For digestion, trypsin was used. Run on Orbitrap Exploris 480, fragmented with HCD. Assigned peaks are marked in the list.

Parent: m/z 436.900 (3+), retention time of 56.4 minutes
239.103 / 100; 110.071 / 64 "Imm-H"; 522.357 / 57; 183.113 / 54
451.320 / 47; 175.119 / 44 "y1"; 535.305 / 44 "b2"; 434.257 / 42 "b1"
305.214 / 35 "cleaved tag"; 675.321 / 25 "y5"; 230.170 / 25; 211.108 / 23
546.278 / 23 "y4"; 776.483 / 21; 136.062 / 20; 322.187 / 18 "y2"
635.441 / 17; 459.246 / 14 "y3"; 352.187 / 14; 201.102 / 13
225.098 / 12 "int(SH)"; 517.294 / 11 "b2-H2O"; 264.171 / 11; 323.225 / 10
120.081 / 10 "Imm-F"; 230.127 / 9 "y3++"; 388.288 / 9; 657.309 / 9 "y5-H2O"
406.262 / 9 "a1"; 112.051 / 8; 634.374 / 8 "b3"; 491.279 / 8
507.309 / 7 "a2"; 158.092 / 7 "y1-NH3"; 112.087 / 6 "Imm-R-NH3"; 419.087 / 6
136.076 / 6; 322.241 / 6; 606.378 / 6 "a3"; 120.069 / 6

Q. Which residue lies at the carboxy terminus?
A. It is arginine (R).

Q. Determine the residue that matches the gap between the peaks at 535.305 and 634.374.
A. The residue matching the gap of 99.069 is valine (V), residue mass 99.068.

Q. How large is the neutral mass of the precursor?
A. Neutral mass: 1307.678 Da; formula: (m/z − 1.00728) × 3.

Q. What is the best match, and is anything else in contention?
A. (tmtpro)-ETVESHFR, 0.99

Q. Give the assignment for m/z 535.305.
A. Peak m/z 535.305 -> b2: the first 2 residues (ET), charge 1+.

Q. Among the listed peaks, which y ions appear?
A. y1, y2, y3, y4 and y5.